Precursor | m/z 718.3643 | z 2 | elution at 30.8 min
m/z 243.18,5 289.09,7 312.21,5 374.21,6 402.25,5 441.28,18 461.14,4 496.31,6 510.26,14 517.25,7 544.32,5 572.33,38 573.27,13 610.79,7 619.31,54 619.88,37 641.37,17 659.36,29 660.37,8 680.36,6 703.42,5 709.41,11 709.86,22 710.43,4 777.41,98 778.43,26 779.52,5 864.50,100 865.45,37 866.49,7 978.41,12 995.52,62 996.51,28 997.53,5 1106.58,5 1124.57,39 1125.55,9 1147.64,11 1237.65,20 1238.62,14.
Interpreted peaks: 289.09 y2 | 312.21 b3 | 402.25 y3 | 441.28 b4 | 517.25 y4 | 544.32 a5 | 572.33 b5 | 573.27 b5 13C | 619.31 y10 2+ | 641.37 b6-H2O | 659.36 b6 | 660.37 b6 13C | 680.36 y5 | 709.41 precursor-H2O 2+ | 777.41 y6 | 778.43 y6 13C | 864.50 y7 | 865.45 y7 13C | 978.41 y8-NH3 | 995.52 y8 | 996.51 y8 13C | 1106.58 y9-H2O | 1124.57 y9 | 1125.55 y9 13C | 1147.64 b10 | 1237.65 y10 | 1238.62 y10 13C
Leading candidate: VVLEMSPYDLNR
Estimated confidence: confident
PTMs: none
Chemical formula: C63H102N16O20S
Precursor error: -2.5 ppm
Matched intensity: 84%
Protein match: Translation initiation factor IF-1 (infA, Q8G3Z7)
Species: Bifidobacterium longum
Order not fixed by the main ion series: N11-R12

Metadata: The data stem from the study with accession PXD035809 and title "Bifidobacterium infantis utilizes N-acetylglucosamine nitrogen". The study covers Bifidobacterium longum subsp. infantis and Bifidobacterium longum subsp. infantis ATCC 15697 = JCM 1222 = DSM 20088. The study tests whether Bifidobacterium longum subsp. infantis can use the nitrogen in N-acetylglucosamine (NAG), an amino sugar residue of human milk oligosaccharides, as a nitrogen source. The type strain was grown in modified MRS with complex nitrogen, L-cysteine only, or L-cysteine plus NAG, in triplicate. Some cultures carried 15N-labeled NAG or 15N-labeled L-cysteine so that incorporation into the proteome could be tracked and compared. Sample details: strain: ATCC 15697 (UMA 272); material: cells; medium: modified MRS with L-cysteine 0.03% only; time: mid-exponential phase. The digesting enzyme was trypsin. Note that the instrument was Orbitrap Fusion. Expect fragment mass errors of up to 0.5 m/z.